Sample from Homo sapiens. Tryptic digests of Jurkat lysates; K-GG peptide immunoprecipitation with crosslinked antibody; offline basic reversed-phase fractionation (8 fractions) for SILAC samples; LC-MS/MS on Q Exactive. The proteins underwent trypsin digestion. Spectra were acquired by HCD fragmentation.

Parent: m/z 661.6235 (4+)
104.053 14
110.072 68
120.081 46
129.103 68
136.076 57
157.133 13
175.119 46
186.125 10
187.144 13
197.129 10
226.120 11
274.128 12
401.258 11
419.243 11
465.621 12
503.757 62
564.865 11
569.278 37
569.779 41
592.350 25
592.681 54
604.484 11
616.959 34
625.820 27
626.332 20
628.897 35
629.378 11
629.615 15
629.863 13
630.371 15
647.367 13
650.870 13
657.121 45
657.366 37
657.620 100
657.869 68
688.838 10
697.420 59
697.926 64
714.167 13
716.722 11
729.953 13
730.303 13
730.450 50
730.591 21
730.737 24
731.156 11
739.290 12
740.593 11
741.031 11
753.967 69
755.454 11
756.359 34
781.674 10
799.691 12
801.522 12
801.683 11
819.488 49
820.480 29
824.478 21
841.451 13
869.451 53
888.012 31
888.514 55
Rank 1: EREQNVLHMLHQILTPFLLRR, highly likely
Molecular formula: C118H195N37O30S | Theoretical neutral mass: 2642.4591 Da | Mass error: +2.2 ppm | Matched intensity: 61% | Protein: Lymphoid-specific helicase (HELLS, Q9NRZ9) | Residues: 431-451 | Species: Homo sapiens | Measured neutral mass: 2642.465 Da
Peak labels:
104.053 14 imm(M)
110.072 68 imm(H)
120.081 46 imm(F)
129.103 68 ?
136.076 57 ?
157.133 13 ?
175.119 46 y1
186.125 10 ?
187.144 13 ?
197.129 10 ?
226.120 11 ?
274.128 12 ?
401.258 11 y6(2+)
419.243 11 ?
465.621 12 ?
503.757 62 b8(2+)
564.865 11 y9(2+)
569.278 37 b9(2+)
569.779 41 b9(2+)+i
592.350 25 y14(3+)
592.681 54 ?
604.484 11 ?
616.959 34 ?
625.820 27 b10(2+)
626.332 20 ?
628.897 35 y10(2+)
629.378 11 ?
629.615 15 ?
629.863 13 ?
630.371 15 ?
647.367 13 ?
650.870 13 ?
657.121 45 precursor-H2O(4+)
657.366 37 precursor-NH3(4+)
657.620 100 precursor-NH3(4+)+i
657.869 68 precursor-NH3(4+)+2i
688.838 10 ?
697.420 59 y11(2+)
697.926 64 y11(2+)+i
714.167 13 ?
716.722 11 ?
729.953 13 ?
730.303 13 ?
730.450 50 ?
730.591 21 ?
730.737 24 ?
731.156 11 ?
739.290 12 ?
740.593 11 ?
741.031 11 ?
753.967 69 y12(2+)
755.454 11 ?
756.359 34 b6
781.674 10 ?
799.691 12 ?
801.522 12 y6
801.683 11 ?
819.488 49 y13(2+)
820.480 29 ?
824.478 21 ?
841.451 13 a7
869.451 53 b7
888.012 31 y14(2+)
888.514 55 y14(2+)+i